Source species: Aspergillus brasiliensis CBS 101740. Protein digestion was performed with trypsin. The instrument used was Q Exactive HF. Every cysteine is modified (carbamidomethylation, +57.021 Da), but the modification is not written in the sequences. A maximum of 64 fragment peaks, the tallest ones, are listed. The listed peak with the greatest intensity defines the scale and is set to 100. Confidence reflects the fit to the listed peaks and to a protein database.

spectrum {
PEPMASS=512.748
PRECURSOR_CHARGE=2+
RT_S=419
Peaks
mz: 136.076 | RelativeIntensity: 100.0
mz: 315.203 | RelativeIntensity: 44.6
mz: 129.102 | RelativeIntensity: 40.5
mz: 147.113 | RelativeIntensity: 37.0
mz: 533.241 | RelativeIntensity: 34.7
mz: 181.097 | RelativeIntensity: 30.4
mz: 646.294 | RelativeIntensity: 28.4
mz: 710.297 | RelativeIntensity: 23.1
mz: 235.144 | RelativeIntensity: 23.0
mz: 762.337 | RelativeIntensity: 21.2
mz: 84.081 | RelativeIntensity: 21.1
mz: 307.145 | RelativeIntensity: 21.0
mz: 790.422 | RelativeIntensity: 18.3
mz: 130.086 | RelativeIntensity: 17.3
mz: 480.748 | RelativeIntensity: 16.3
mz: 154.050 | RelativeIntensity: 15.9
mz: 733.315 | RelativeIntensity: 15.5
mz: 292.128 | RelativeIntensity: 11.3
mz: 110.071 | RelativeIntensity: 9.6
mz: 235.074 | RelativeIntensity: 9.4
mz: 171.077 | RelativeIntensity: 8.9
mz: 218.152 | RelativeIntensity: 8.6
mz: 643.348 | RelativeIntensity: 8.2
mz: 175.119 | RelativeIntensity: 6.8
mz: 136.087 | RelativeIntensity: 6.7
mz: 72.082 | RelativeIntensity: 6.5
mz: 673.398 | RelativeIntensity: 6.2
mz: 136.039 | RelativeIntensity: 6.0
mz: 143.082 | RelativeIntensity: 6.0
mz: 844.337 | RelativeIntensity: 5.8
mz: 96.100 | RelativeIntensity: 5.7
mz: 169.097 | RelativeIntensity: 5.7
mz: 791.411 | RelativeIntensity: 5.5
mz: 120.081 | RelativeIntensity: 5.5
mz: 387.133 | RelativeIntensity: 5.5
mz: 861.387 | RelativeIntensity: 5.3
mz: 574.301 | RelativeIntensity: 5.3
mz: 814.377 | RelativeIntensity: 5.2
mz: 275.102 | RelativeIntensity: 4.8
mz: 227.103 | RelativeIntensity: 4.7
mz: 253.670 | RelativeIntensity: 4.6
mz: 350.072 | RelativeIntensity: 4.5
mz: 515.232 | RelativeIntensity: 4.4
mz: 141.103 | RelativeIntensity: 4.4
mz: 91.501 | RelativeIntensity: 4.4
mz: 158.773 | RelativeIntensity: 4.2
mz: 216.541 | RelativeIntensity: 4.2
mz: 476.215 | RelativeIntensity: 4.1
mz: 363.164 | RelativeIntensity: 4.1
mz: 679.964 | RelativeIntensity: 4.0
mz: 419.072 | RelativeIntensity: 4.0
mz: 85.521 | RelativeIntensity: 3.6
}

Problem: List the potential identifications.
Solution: SM[+15.9949]FGRDPAK (firm)

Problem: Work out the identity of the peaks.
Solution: 147.113: y1, 218.152: y2, 315.203: y3, 643.348: y6, 790.422: y7, 235.074: b2, 710.297: b6, 129.102: y1-H2O, 130.086: y1-NH3, 171.077: b2-CH4SO, 646.294: b6-CH4SO, 480.748: prec-CH4SO 2+, 84.081: immonium K-NH3, 120.081: immonium F

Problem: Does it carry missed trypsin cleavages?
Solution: 1 in total, after R5.

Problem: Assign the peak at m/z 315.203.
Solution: The annotation at m/z 315.203 is y3, which stands for the last 3 residues (PAK), charge 1+.

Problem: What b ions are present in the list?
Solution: b2 and b6.

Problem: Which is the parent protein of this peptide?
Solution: Iron-sulfur cluster biogenesis chaperone, mitochondrial (ASPBRDRAFT_43214, A0A1L9UJH7), residues 392 to 400.